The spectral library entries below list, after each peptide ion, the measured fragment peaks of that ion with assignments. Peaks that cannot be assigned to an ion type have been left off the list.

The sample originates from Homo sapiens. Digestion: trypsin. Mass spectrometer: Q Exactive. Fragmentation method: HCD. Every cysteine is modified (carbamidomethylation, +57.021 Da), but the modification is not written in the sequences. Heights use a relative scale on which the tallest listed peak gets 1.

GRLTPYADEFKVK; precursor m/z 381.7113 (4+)
(136.0755,1.00) "imm(Y)",(428.2609,0.84) "b4",(129.1021,0.72) "y1-H2O",(214.1297,0.72) "b2",(197.1032,0.69) "b2-NH3",(836.4502,0.56) "y7"
(765.4125,0.51) "y6",(233.1283,0.50) "int(PY-CO)",(327.2136,0.35) "b3",(120.0808,0.35) "imm(F)",(400.2659,0.32) "a4",(207.1128,0.30) "int(YA-CO)"
(521.3439,0.30) "y4",(418.7285,0.28) "y7^2",(410.2505,0.28) "b4-H2O",(147.1126,0.28) "y1",(299.2188,0.25) "a3",(650.3858,0.25) "y5"
(999.5134,0.23) "y8",(187.0714,0.22) "int(AD)",(130.0862,0.22) "y1-NH3",(374.2760,0.21) "y3",(246.1811,0.21) "y2",(276.1701,0.19) "int(FK)"
(261.1234,0.19) "int(PY)",(254.1553,0.17) "b5-H2O^2",(263.1606,0.16) "b5^2",(316.6918,0.16) "y5-H2O^2",(316.1144,0.15) "int(ADE)",(366.1934,0.14) "y9^3"
(245.0769,0.14) "int(DE)",(235.1072,0.14) "int(YA)"
Posterior probability: 99%

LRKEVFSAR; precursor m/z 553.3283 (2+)
(544.8151,1.00) "p-NH3^2",(836.4601,0.87) "y7",(175.1189,0.77) "y1",(253.1660,0.46) "b2-NH3",(708.3669,0.30) "y6",(579.3251,0.24) "y5"
(931.5322,0.19) "b8",(158.0922,0.18) "y1-NH3",(120.0810,0.16) "imm(F)",(270.1920,0.14) "b2",(773.4632,0.14) "b6",(544.3211,0.14) "p-H2O^2"
Posterior probability: 99%

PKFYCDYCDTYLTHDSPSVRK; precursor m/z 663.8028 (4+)
(136.0756,1.00) "imm(Y)",(129.1022,0.47) "y1-H2O",(839.8947,0.46) "y14^2",(759.8798,0.44) "y13^2",(673.3999,0.37) "y6",(133.0430,0.36) "imm(C(cam))"
(811.3430,0.34) "b6",(788.4265,0.33) "y7",(925.4838,0.30) "y8",(702.3677,0.30) "y12^2",(651.8419,0.25) "y11^2",(570.3110,0.23) "y10^2"
(463.2455,0.22) "y8^2",(974.4067,0.22) "b7",(586.3674,0.20) "y5",(406.1761,0.18) "b6^2",(513.7723,0.18) "y9^2"
Posterior probability: 99%